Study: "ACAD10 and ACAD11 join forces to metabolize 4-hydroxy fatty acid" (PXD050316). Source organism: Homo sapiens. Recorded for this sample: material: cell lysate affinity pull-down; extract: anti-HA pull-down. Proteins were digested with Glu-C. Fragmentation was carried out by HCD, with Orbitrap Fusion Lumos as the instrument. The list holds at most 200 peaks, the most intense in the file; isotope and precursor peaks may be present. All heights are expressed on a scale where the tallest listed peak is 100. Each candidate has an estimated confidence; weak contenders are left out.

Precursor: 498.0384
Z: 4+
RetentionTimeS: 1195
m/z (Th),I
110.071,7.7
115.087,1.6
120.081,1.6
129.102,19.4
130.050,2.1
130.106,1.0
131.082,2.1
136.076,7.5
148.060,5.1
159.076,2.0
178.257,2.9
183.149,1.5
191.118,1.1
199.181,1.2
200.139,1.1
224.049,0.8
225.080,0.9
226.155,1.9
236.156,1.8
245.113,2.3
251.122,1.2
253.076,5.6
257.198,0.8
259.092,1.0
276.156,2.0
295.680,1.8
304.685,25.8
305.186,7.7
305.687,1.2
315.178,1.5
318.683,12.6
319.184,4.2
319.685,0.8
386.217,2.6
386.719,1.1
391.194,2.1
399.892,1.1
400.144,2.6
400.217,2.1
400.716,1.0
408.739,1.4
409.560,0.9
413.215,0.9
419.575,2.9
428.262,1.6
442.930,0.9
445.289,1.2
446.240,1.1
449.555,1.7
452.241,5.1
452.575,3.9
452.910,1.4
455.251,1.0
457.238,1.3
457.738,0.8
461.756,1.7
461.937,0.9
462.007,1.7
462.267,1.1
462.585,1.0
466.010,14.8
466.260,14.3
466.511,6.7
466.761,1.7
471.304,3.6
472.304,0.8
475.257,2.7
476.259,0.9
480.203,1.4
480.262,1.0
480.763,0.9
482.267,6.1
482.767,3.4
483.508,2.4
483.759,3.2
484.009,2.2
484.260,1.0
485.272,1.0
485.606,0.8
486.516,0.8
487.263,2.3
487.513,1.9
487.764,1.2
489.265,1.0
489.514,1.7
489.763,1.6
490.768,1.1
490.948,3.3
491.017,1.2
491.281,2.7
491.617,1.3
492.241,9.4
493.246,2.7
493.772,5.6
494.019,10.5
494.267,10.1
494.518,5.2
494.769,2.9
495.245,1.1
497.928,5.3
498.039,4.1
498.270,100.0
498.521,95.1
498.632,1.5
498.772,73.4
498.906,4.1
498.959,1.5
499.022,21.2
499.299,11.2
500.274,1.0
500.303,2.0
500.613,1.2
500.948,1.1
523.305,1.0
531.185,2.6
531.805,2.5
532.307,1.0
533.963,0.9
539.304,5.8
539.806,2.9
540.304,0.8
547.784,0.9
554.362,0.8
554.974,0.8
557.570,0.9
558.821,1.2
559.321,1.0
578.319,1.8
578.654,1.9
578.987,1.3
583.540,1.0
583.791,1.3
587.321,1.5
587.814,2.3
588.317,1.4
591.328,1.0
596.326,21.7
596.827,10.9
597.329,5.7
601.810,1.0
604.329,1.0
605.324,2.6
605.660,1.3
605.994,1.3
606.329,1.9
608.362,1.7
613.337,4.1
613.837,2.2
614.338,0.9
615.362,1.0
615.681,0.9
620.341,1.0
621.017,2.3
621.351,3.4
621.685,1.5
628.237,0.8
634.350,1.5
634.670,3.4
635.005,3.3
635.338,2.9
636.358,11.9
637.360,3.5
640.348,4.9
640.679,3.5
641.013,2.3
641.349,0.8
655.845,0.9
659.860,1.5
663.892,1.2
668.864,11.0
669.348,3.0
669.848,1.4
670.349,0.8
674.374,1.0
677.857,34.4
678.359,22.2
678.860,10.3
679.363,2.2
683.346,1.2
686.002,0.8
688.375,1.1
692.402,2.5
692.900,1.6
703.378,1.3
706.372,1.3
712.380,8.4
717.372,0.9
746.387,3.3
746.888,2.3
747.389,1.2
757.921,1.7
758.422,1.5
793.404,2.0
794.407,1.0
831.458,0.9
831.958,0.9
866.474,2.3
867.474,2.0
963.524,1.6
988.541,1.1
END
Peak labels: y1+ +E (148.060) | y8+ (988.541) | y9++ +K (558.821) | y10++ +L (615.362) | y11++ +P (663.892) | y11+++ (442.930) | y12++ +G (692.402) | y12+++ (461.937) | y13++ +M (757.921) | y14++ +F (831.458) | y15+++ +A (578.319) | y16+++ +K (621.017) | b2+ +KK (257.198) | b2++ (129.102) | y1-H2O+ (130.050) | y2-H2O+ (259.092) | p++++ (498.039) | immonium F (120.081) | y9++ M+1 (559.321) | y15+++ M+1 (578.654) | y15+++ M+2 (578.987) | y16+++ M+1 (621.351) | y16+++ M+2 (621.685) | y12++ M+1 (692.900) | y13++ M+1 (758.422) | y14++ M+1 (831.958)
Likeliest peptide: KKAFMGPLKKDRIAKEE - 90%
Formula: C89H153N25O24S | Share of listed intensity explained: 7% | Source protein: Large ribosomal subunit protein uL3 (RPL3, P39023) | Organism: Homo sapiens